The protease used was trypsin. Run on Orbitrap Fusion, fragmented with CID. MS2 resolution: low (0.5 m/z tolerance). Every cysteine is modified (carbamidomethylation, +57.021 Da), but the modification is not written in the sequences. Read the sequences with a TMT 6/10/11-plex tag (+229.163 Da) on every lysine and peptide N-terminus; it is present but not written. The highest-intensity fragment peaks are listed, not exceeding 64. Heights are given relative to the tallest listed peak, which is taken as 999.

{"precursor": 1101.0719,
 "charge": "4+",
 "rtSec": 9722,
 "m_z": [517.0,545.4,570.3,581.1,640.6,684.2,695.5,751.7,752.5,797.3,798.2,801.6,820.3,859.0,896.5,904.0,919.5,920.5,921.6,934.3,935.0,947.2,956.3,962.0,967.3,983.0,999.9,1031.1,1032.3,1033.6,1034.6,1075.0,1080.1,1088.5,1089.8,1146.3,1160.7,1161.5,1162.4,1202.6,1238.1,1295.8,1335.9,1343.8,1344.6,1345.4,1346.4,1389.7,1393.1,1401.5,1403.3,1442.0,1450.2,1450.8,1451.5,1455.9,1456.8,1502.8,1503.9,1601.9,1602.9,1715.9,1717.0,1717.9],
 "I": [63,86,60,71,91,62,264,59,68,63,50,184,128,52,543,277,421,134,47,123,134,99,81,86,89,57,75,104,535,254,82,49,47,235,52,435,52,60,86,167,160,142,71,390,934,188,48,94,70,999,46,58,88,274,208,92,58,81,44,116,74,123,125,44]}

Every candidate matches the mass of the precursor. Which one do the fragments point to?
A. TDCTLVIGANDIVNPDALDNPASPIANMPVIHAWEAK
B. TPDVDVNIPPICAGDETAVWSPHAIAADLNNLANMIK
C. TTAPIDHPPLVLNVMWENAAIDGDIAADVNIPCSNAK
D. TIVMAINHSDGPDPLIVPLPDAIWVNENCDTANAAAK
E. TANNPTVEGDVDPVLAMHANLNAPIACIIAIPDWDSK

TDCTLVIGANDIVNPDALDNPASPIANMPVIHAWEAK (A). How many b and y ions does each candidate match? 24 for A, 6 for B, 6 for C, 3 for D and 8 for E.

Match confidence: 99%
Labelled peaks: 896.5 = y23^3+, 919.5 = b6, 1343.8 = y23^2+, 695.5 = b11^2+, 1088.5 = y18^2+, 801.6 = b13^2+, 1238.1 = y21^2+, 920.5 = b6 isotope, 1717.0 = b14 isotope, 934.3 = y24^3+, 1715.9 = b14, 1601.9 = b13, 1031.1 = y17^2+, 947.2 = y15^2+, 1389.7 = b11, 640.6 = y9^2+, 967.3 = y25^3+, 1450.2 = y25^2+, 545.4 = b8^2+, 1502.8 = b12, 1602.9 = b13 isotope, 1160.7 = b9, 1089.8 = b8, 1503.9 = b12 isotope